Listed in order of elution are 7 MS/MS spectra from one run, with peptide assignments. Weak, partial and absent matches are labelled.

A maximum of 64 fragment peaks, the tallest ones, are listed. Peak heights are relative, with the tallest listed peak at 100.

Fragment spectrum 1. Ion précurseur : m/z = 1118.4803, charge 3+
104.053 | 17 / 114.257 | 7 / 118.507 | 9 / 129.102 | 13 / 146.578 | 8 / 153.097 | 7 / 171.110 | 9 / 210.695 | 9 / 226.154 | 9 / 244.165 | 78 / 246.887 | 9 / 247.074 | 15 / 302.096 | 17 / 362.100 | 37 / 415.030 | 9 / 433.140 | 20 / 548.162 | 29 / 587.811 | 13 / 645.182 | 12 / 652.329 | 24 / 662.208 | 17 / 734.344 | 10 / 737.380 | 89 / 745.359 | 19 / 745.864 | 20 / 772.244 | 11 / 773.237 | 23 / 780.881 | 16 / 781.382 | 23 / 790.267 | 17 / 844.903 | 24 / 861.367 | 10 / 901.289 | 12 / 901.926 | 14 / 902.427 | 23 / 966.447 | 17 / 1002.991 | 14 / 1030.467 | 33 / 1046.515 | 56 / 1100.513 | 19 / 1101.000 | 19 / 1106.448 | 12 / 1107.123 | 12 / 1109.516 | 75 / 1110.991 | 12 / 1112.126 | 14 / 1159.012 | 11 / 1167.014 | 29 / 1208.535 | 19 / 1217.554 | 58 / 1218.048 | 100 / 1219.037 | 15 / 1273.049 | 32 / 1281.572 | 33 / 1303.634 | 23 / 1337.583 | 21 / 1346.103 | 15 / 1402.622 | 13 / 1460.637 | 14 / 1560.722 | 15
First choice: MDDADNQQTDGTGAENGAAADEKPSKMETEPK with an M+2 precursor
How sure: 95%
Modified residues: none; Elemental formula: C132H211N39O59S2; Calculated monoisotopic mass: 3350.4151 Da; Cleavages seen: 20 of 31; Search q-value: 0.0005
Assignments: 104.053: M immonium; 129.102: y1-H2O; 226.154: y2-H2O; 244.165: y2; 247.074: b2; 302.096: int DDA; 362.100: b3; 433.140: b4; 548.162: b5; 587.811: y10++; 645.182: b6-NH3; 652.329: y11++; 662.208: b6; 734.344: y6; 745.359: y13++; 745.864: y13++ M+1; 772.244: b7-H2O; 773.237: b7-NH3; 780.881: y14++; 781.382: y14++ M+1; 790.267: b7; 844.903: y16++; 901.289: b8-NH3; 901.926: y17++; 902.427: y17++ M+1; 966.447: y18++; 1030.467: y20++; 1046.515: y9; 1100.513: y22-H2O++; 1101.000: y22-NH3++; 1109.516: y22++; 1112.126: precursor-NH3+++; 1167.014: y23++; 1208.535: y24-H2O++; 1217.554: y24++; 1218.048: y24++ M+1; 1273.049: y25-NH3++; 1281.572: y25++; 1303.634: y11; 1402.622: y27++

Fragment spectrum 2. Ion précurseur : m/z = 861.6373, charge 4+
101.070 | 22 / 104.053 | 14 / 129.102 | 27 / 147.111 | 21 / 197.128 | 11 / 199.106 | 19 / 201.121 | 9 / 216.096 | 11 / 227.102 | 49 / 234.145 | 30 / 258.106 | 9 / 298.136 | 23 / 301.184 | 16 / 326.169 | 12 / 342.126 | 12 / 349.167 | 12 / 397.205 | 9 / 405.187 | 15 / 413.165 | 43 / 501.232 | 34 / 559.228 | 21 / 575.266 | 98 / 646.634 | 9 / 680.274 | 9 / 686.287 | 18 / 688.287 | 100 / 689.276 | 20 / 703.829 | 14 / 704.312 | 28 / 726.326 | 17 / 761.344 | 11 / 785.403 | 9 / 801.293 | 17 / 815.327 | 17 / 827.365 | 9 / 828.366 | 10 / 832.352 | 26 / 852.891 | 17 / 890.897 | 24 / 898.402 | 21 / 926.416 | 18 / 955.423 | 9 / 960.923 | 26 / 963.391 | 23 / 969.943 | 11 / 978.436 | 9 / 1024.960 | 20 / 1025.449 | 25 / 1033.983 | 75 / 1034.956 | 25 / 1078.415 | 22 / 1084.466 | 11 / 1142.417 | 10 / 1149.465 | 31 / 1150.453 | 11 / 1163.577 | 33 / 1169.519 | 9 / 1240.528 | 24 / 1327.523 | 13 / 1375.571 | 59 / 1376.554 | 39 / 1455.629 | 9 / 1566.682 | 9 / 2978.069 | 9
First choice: KNEEPQTAGENEKPVEASQPEADMQEPEDSK with an M+2 precursor
How sure: 90%
Modified residues: none; Elemental formula: C140H221N39O60S; Calculated monoisotopic mass: 3440.5162 Da; Cleavages seen: 12 of 30; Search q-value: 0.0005
Assignments: 101.070: Q immonium; 104.053: M immonium; 129.102: y1-H2O; 147.111: y1; 197.128: int PV; 199.106: int EP-CO; 216.096: int SQ; 227.102: int EP; 234.145: y2; 258.106: int QE; 298.136: int PEA; 326.169: int PVE; 342.126: int PED; 349.167: y3; 397.205: int PVEA; 405.187: b7-H2O++; 413.165: int PEAD; 501.232: b4; 575.266: y5; 686.287: y6-H2O; 688.287: y12++; 704.312: y6; 815.327: y7-NH3; 832.352: y7; 963.391: y8; 969.943: b18++; 1024.960: b19-H2O++; 1033.983: b19++; 1078.415: y9; 1149.465: y10; 1375.571: y12

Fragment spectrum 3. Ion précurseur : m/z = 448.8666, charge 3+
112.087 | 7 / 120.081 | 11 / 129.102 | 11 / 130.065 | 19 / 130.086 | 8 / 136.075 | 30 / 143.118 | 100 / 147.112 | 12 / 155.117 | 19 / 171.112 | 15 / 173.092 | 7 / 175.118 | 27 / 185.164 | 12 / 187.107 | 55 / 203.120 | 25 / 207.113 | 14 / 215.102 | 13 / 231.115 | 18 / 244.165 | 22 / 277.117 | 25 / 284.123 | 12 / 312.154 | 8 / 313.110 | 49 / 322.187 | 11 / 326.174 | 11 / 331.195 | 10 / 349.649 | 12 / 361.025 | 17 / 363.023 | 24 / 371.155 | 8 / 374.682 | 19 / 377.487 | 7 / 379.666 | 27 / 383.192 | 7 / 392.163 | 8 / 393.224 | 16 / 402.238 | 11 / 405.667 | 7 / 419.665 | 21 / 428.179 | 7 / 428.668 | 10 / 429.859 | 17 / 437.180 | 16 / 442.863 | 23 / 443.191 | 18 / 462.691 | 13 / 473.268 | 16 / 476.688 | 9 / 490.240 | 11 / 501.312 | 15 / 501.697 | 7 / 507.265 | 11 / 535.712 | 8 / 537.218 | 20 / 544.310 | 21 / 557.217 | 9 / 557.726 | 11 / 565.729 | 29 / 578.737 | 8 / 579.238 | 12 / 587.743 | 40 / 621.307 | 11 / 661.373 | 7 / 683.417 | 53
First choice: GLTAEDVNNAFR + a calcium ion in place of two protons (+37.947 Da) (site open)
How sure: 90%
Assignments: 112.087: R-NH3 immonium; 120.081: F immonium; 143.118: a2; 171.112: b2; 175.118: y1; 244.165: a3; 322.187: y2; 392.163: y10+++; 393.224: y3; 428.179: y7-H2O++; 428.668: y7-NH3++; 429.859: y11+++; 437.180: y7++; 442.863: precursor-H2O+++; 443.191: precursor-NH3+++; 490.240: y4-NH3; 501.697: y8++; 507.265: y4; 537.218: y9++; 578.737: y10-H2O++; 587.743: y10++; 621.307: y5

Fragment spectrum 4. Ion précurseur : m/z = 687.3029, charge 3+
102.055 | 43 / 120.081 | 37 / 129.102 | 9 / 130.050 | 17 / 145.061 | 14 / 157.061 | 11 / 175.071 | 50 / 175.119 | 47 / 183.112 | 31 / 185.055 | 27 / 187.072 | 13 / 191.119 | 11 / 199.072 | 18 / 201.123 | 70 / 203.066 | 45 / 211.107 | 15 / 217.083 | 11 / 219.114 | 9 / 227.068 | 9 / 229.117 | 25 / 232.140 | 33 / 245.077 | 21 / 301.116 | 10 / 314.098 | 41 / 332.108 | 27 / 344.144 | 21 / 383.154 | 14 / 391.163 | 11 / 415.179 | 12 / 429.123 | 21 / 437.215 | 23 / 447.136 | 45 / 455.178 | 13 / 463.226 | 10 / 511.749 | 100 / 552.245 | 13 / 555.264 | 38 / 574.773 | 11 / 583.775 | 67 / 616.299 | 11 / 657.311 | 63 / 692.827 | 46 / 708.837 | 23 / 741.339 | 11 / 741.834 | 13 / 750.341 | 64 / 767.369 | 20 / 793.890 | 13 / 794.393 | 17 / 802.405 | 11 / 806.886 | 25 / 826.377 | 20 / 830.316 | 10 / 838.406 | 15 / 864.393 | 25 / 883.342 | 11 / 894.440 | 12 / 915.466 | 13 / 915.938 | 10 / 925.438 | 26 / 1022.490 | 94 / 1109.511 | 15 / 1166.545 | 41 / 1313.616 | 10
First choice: DSEDLDAFGSPSASKDFDR with an M+1 precursor
How sure: 99%
Modified residues: none; Elemental formula: C86H127N23O36; Calculated monoisotopic mass: 2057.8814 Da; Cleavages seen: 15 of 18; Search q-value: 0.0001
Assignments: 102.055: E immonium; 120.081: F immonium; 145.061: int GS; 175.071: a2; 175.119: y1; 185.055: b2-H2O; 187.072: int DA; 199.072: int SE-H2O; 201.123: int DL-CO; 203.066: b2; 217.083: int SE; 219.114: y3++; 227.068: int ED-H2O; 229.117: int DL; 245.077: int ED; 314.098: b3-H2O; 332.108: b3; 344.144: int DLD; 391.163: int DAFG; 415.179: int DLDA; 429.123: b4-H2O; 437.215: y3; 447.136: b4; 463.226: y8++; 511.749: y9++; 552.245: y4; 555.264: y10++; 574.773: y11-H2O++; 583.775: y11++; 657.311: y12++; 692.827: y13++; 741.339: y14-H2O++; 741.834: y14-NH3++; 750.341: y14++; 767.369: y6; 806.886: y15++; 838.406: y7; 864.393: y16++; 925.438: y8; 1022.490: y9; 1109.511: y10; 1166.545: y11; 1313.616: y12

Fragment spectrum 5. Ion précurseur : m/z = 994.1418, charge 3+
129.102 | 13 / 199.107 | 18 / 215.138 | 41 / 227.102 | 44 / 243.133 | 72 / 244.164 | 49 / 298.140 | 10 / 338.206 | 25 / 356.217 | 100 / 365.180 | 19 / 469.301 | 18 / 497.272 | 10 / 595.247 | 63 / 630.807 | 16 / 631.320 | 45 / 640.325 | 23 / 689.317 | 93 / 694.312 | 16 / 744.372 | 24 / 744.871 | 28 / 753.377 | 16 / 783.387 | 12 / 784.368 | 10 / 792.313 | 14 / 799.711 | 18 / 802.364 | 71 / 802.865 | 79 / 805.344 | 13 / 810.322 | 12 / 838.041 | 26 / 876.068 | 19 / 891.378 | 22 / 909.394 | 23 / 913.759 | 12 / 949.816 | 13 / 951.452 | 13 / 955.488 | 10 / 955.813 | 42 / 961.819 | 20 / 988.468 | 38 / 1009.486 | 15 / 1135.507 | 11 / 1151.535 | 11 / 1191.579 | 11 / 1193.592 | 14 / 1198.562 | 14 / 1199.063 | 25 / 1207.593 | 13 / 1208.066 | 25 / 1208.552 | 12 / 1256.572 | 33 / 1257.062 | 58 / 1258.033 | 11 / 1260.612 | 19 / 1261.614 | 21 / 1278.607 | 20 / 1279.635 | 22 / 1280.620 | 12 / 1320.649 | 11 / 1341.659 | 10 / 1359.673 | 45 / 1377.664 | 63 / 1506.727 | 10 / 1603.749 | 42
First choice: EILLPTHEEESVPEPEAEKEVPSS(ph)PK
How sure: 80%
Competing matches: EILLPTHEEESVPEPEAEKEVPS(ph)SPK 10%
The site of the modification is ambiguous.
Assignments (first sequence): 129.102: y1-H2O; 199.107: int PT; 215.138: a2; 227.102: int PE; 243.133: b2; 244.164: y2; 298.140: int PEA; 338.206: b3-H2O; 356.217: b3; 469.301: b4; 497.272: y5-H3PO4; 595.247: y5; 630.807: b11-H2O++; 640.325: y12-H3PO4++; 689.317: y12++; 694.312: y6; 753.377: y14-H3PO4++; 802.364: y14++; 802.865: y14++ M+1; 805.344: y7-H2O; 951.452: y8; 988.468: precursor-NH3+++; 1151.535: y10; 1191.579: b10; 1193.592: b21++; 1256.572: y22++; 1260.612: b11-H2O; 1261.614: b11-H2O M+1; 1278.607: b11; 1279.635: y12-H3PO4; 1320.649: y24-H3PO4++; 1359.673: b12-H2O; 1377.664: b12; 1603.749: y14

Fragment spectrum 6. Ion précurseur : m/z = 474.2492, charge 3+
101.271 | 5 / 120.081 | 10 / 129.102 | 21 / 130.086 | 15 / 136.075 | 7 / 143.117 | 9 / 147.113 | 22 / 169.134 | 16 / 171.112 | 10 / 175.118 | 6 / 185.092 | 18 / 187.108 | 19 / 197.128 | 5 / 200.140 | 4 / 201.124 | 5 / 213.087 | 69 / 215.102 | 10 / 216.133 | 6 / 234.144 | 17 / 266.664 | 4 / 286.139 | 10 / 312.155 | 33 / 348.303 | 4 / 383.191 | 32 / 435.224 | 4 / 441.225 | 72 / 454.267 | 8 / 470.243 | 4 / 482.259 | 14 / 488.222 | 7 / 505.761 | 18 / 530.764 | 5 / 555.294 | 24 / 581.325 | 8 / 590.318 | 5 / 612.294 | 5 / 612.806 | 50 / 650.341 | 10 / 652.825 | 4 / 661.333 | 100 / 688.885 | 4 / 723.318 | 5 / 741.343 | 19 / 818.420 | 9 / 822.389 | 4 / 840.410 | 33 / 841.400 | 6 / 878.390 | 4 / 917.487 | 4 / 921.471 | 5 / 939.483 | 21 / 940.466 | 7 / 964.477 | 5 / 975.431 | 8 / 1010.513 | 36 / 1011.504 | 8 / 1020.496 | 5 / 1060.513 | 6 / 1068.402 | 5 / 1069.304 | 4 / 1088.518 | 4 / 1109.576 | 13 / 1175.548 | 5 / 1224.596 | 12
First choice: VPDVAVVEENLSK + a sodium ion in place of a proton (+21.982 Da) (site open)
How sure: 90%
Assignments: 129.102: y1-H2O; 130.086: y1-NH3; 143.117: int VA-CO; 147.113: y1; 169.134: a2; 171.112: int VA; 185.092: int PD-CO; 187.108: int DV-CO; 197.128: b2; 201.124: int LS; 213.087: int PD; 215.102: int DV; 216.133: y2-H2O; 234.144: y2; 286.139: int DVA; 312.155: b3; 383.191: int PDVA; 441.225: y12+++; 454.267: a5; 470.243: y8++; 482.259: b5; 505.761: y9++; 555.294: y10++; 581.325: b6; 612.294: y5; 612.806: y11++; 652.825: y12-NH3++; 661.333: y12++; 723.318: y6-H2O; 741.343: y6; 822.389: y7-H2O; 840.410: y7; 921.471: y8-H2O; 939.483: y8; 1010.513: y9; 1109.576: y10; 1224.596: y11

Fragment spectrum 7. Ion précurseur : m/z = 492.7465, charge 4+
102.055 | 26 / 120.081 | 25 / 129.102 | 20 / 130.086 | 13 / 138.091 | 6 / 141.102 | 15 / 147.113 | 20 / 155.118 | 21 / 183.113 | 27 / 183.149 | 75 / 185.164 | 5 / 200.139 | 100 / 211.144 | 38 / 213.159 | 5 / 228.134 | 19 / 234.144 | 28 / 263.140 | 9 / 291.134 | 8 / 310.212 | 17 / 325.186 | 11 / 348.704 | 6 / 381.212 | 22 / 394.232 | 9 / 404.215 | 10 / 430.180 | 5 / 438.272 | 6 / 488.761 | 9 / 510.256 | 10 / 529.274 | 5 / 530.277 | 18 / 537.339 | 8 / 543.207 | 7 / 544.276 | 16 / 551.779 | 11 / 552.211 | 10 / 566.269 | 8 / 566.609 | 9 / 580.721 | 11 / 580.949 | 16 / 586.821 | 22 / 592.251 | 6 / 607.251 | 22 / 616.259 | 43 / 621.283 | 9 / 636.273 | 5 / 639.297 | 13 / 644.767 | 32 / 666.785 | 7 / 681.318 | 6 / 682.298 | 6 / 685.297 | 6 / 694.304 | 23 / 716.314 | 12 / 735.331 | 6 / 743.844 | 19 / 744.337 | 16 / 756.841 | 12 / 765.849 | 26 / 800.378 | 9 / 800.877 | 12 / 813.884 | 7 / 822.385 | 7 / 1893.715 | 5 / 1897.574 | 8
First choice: NLPIVVTPSQLEEEFSK and a calcium ion in place of two protons (+37.947 Da), position not fixed by the fragments
How sure: 90%
Assignments: 102.055: E immonium; 120.081: F immonium; 129.102: y1-H2O; 130.086: y1-NH3; 147.113: y1; 183.149: int LP-CO; 185.164: int IV-CO; 200.139: a2; 211.144: int LP; 213.159: int IV; 228.134: b2; 234.144: y2; 310.212: int PIV; 325.186: b3; 381.212: y3; 438.272: b4; 510.256: y4; 537.339: b5; 607.251: y10-H2O++; 616.259: y10++; 621.283: y5-H2O; 639.297: y5; 666.785: y11++; 716.314: y12++; 756.841: y13-H2O++; 765.849: y13++; 813.884: y14-NH3++; 822.385: y14++

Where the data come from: Sample species: Marchantia polymorpha. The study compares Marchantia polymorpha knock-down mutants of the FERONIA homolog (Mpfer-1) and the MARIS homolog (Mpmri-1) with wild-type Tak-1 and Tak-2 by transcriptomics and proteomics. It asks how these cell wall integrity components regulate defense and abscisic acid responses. Conditions of this sample: run type: fraction series; material: thallus with rhizoids; pooled conditions: Tak-1, Tak-2, Mpfer-1, Mpmri-1; extract: strong cation exchange fractionation; fraction: SCX fraction 5. Cleavage enzyme: trypsin. MS2 spectra: HCD, acquired on Q Exactive Plus.